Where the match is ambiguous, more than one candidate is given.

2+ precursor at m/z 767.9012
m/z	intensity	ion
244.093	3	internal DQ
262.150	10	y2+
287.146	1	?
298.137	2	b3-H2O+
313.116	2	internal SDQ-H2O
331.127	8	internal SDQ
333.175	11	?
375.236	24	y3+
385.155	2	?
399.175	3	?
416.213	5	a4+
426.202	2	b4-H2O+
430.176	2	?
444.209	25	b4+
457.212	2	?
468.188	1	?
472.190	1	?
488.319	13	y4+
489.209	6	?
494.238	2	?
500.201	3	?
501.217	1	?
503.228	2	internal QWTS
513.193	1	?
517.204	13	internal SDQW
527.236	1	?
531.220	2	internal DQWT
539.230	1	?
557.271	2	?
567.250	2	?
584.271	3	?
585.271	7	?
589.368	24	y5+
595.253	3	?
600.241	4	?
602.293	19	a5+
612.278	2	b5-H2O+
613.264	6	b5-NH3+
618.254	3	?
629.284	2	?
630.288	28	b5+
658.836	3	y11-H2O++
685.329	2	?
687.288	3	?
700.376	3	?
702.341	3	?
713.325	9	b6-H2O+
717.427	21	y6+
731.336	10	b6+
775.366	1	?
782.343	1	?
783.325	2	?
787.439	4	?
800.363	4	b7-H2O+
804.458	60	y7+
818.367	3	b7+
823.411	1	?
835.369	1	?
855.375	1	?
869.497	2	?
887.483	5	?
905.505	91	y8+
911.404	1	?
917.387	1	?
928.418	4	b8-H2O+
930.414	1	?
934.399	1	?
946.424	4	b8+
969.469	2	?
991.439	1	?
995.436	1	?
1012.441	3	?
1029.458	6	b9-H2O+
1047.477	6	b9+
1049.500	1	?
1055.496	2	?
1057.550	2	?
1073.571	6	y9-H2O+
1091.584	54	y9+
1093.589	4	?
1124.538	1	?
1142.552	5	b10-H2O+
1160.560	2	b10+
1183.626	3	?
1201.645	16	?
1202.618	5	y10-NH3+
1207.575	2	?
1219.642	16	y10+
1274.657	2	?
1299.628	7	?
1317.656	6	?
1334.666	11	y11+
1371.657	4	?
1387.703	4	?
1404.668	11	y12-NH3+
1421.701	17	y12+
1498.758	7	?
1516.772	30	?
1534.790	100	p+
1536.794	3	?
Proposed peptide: ISDQWTSQTILSR
Posterior probability: 99%
Chemical formula: C66H107N19O23; Monoisotopic mass: 1533.7787 Da; Share of listed intensity explained: 76%; Backbone bonds with an ion: 11 of 12; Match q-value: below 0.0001; Source protein: Iron complex outermembrane recepter protein (SAMN05444388_10522, A0A1M5NIL7); Position in protein: 388-400; Taxon: Flavobacterium johnsoniae; Order not fixed by the main ion series: S12-R13

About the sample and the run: Species: Flavobacterium johnsoniae. Enzyme used for proteolysis: trypsin. The measurements were made on timsTOF Pro.